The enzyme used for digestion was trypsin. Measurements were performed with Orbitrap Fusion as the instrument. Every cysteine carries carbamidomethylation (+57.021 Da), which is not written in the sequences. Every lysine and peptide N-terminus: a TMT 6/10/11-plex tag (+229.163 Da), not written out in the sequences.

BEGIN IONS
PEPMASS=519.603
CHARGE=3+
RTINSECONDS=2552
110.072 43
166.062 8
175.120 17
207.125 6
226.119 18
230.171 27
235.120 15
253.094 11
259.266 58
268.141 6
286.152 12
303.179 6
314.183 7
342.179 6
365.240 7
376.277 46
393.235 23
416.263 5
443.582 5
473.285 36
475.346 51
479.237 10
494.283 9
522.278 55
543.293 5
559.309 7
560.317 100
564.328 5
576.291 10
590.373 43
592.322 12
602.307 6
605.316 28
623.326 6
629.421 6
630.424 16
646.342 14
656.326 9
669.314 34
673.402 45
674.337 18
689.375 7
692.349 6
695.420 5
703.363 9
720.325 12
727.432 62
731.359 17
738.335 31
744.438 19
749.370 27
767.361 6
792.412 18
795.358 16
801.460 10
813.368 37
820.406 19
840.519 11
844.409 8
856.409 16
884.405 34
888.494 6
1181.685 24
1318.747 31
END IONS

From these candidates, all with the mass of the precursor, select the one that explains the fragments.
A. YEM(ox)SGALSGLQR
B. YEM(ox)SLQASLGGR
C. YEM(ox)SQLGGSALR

Choice A (YEM(ox)SGALSGLQR). Totals of matched b and y ions: 14 for A, 7 for B and 9 for C.

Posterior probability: 0.99
Fragment matches: y1+ at 175.12, tag ion at 230.17, y2-NH3+ at 286.15, y2+ at 303.18, a1+ at 365.24, b1+ at 393.24, y3+ at 416.26, y4+ at 473.29, a2+ at 494.28, b2+ at 522.28, y5-NH3+ at 543.29, y5+ at 560.32, b3-CH4SO+ at 605.32, b3+ at 669.31, y6+ at 673.40, b4-CH4SO+ at 692.35, b4-H2O+ at 738.34, y7+ at 744.44, b5-CH4SO+ at 749.37, b5-H2O+ at 795.36, y8+ at 801.46, b5+ at 813.37, b6-CH4SO+ at 820.41, a6+ at 856.41, b6+ at 884.41, y9+ at 888.49